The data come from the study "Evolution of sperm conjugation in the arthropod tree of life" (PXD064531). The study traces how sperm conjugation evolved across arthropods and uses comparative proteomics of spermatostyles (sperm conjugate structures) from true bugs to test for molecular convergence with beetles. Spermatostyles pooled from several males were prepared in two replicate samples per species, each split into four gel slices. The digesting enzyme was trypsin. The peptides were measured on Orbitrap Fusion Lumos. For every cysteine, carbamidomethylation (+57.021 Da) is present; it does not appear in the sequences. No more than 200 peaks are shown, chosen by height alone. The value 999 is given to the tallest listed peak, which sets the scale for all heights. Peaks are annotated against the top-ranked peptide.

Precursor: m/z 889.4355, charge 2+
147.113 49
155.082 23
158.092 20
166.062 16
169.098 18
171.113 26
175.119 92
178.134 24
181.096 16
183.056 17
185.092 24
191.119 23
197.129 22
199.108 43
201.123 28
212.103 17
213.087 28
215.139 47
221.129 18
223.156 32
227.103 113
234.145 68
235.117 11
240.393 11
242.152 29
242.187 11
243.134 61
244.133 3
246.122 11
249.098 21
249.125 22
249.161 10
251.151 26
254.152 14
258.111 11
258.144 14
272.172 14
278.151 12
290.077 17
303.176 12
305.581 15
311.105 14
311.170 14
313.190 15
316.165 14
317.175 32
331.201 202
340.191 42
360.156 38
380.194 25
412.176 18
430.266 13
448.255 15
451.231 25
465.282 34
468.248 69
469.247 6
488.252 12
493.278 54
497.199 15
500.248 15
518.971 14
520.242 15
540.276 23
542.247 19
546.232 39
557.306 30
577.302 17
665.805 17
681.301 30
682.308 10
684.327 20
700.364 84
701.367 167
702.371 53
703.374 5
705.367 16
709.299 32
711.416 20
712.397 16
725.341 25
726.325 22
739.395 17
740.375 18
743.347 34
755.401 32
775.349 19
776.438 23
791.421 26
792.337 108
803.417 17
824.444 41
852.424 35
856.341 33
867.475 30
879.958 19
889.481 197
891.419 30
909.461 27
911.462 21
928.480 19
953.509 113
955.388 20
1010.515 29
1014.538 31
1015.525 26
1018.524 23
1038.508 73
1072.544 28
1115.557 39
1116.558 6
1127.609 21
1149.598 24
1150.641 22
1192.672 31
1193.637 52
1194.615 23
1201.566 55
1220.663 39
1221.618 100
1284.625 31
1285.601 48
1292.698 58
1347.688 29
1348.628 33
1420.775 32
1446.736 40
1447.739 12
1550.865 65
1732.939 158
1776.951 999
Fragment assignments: y1 (147.113); a2 (215.139); y2 (234.145); b2 (243.134); y3-H2O (313.190); y3 (331.201); y4 (430.266); a4 (465.282); b4 (493.278); y5 (577.302); b10-H2O++ (665.805); b6 (705.367); y6 (740.375); b7 (852.424); a8 (1010.515); b8 (1038.508); b9 (1201.566); y10 (1285.601); b10 (1348.628)
Shortlist:
  LEIHPDFWYM[Oxidation]VPSK (prob. 0.99)
Modifications: oxidation on M10; Chemical formula: C85H120N18O22S; Error: +1.1 ppm; Measured neutral mass: 1776.856 Da